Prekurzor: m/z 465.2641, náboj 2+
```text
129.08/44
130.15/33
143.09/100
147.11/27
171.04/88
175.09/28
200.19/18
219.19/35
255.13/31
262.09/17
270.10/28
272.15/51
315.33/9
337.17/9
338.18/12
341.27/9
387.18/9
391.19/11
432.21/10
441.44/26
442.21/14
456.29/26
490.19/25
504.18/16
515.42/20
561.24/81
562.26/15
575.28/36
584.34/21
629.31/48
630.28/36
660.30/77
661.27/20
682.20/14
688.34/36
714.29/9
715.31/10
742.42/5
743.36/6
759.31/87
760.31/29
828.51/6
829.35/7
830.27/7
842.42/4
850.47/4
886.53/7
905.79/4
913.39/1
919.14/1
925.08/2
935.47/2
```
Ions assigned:
- a2, 143.09
- b2, 171.04
- y1, 175.09
- b3, 270.10
- parent-H2O 2+, 456.29
- y3, 490.19
- y4, 561.24
- y4 iso1, 562.26
- y5, 660.30
- y5 iso1, 661.27
- y6-NH3, 742.42
- y6, 759.31
- y6 iso1, 760.31
Peptide matches:
1. AVVVAWER [moderate]
2. VAVVAPMSR [very weak]
Different peptides fit this precursor.

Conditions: The sample was taken from Mus musculus. Experimental condition: strain: Swiss; material: brain synaptic membrane fraction; time: postnatal day 15; extract: co-immunoprecipitation, on-bead tryptic digest. Digestion enzyme: trypsin. Data were collected with HCD fragmentation on Orbitrap Fusion. The fragment scans are low resolution (about ±0.5 m/z).